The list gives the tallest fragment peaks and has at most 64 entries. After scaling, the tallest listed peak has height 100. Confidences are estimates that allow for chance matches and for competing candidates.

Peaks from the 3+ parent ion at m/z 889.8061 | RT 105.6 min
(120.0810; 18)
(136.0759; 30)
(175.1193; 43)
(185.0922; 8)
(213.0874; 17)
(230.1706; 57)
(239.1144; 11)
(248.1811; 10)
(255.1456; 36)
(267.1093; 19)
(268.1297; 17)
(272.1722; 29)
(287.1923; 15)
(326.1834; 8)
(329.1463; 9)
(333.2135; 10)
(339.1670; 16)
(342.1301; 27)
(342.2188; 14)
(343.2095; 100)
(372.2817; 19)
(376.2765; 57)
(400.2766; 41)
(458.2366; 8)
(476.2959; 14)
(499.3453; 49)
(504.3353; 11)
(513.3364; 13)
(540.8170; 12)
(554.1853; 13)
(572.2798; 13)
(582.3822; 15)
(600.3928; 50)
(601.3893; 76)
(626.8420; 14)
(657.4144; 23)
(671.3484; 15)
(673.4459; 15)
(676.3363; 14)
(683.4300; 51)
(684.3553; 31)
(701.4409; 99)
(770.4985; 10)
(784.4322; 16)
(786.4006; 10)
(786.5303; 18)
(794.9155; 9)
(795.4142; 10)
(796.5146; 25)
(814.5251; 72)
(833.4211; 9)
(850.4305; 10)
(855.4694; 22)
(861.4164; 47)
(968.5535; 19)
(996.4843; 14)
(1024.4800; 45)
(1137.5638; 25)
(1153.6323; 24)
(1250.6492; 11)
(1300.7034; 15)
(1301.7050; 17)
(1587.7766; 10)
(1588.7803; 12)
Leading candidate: [TMT6plex]-GLVTTLHEGDDFGQLALVNDAPR
Confidence: confident
Mods: a TMT 6/10/11-plex tag on the N-terminus
Formula: C114[13C]4H188N31[15N]O38
Matched intensity: 66%
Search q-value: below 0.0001
Species: Mus musculus
Precursor neutral mass: 2666.396 Da
Peak annotations: 175.12 (y1); 272.17 (y2); 343.21 (y3); 458.24 (y4); 572.28 (y5); 671.35 (y6); 784.43 (y7); 855.47 (y8); 968.55 (y9); 1153.63 (y11); 1300.70 (y12); 1587.78 (y15); 287.19 (b1); 400.28 (b2); 499.35 (b3); 600.39 (b4); 701.44 (b5); 814.53 (b6); 476.30 (b7 2+); 540.82 (b8 2+); 626.84 (b10 2+); 684.36 (b11 2+); 786.40 (b13 2+); 850.43 (b14 2+); 255.15 (y2-NH3); 326.18 (y3-NH3); 582.38 (b4-H2O); 683.43 (b5-H2O); 796.51 (b6-H2O); 372.28 (a2); 673.45 (a5); 786.53 (a6); 239.11 (internal-HE-CO); 267.11 (internal-HE); 329.15 (internal-VND); 120.08 (imm F); 230.17 (intact tag); 1301.71 (y12 M+1); 1588.78 (y15 M+1)

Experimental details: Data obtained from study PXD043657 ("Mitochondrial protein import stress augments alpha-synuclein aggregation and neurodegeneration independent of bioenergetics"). Sample organism: Mus musculus. Mouse model of Parkinson disease expressing A53T alpha-synuclein was compared with the same model carrying a mild mitochondrial protein import clogger (Ant1 mutant). Detergent-insoluble fractions of spinal cord were analysed by TMT proteomics to find co-aggregating mitochondrial proteins. Sample details: material: spinal cord, Triton X-100 insoluble fraction; extract: 0.5% Triton X-100 insoluble fraction. Protease for the digest: trypsin. Instrument: Orbitrap Fusion Lumos.